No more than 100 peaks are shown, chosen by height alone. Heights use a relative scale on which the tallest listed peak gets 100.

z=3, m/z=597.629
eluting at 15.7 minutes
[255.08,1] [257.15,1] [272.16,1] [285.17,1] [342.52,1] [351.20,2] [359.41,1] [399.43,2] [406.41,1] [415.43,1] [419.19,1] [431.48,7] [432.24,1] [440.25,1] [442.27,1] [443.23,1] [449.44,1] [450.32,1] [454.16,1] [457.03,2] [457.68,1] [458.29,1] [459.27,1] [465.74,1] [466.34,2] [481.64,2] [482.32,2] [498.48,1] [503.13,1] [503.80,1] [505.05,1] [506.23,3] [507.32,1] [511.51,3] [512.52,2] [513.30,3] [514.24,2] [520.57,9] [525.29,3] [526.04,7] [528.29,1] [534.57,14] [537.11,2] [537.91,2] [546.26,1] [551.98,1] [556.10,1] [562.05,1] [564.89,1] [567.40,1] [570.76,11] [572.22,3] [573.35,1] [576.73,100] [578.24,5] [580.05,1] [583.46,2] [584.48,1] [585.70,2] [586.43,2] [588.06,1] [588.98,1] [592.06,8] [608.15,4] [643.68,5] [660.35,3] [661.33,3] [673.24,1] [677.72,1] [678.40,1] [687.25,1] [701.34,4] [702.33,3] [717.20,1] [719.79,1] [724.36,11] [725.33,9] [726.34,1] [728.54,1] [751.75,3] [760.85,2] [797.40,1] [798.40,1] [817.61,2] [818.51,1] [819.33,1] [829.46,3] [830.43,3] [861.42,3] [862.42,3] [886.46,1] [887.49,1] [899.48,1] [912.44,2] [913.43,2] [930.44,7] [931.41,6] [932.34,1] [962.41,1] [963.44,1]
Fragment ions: 534.57: b(7)^2, 724.36: y(6), 930.44: b(6), 701.34: b(4), 525.29: b(7)-H2O^2, 829.46: b(5), 506.23: y(4), 861.42: y(7), 572.22: b(3), 913.43: b(6)-NH3
Candidate sequences: {"[+229.1629]-EVNEQTHFASM[+15.9949]PR": "99%"}
Mods: a TMT 6/10/11-plex tag on the N-terminus and oxidation on M11
Calculated monoisotopic mass: 1789.8620 Da
Bonds covered: 6 of 12
Taxon: Homo sapiens
Precursor neutral mass: 1789.865 Da
Residues whose order the peaks leave open: E1-N3, F8-A9, S10-R13

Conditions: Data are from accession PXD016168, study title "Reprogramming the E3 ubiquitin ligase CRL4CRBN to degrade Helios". Derived from Homo sapiens. The sample: run type: fraction series; strain: Jurkat; material: cells; health: T-cell acute lymphoblastic leukemia cell line; time: 4 hours; tmt channels: vehicle (DMSO) x3, ALV1 1 µM, ALV2 1 µM; fraction: 3. Peptides were produced with trypsin as the protease. Instrument and fragmentation method: Orbitrap Fusion Lumos, CID. Fragment masses are of low resolution, good to about 0.5 m/z.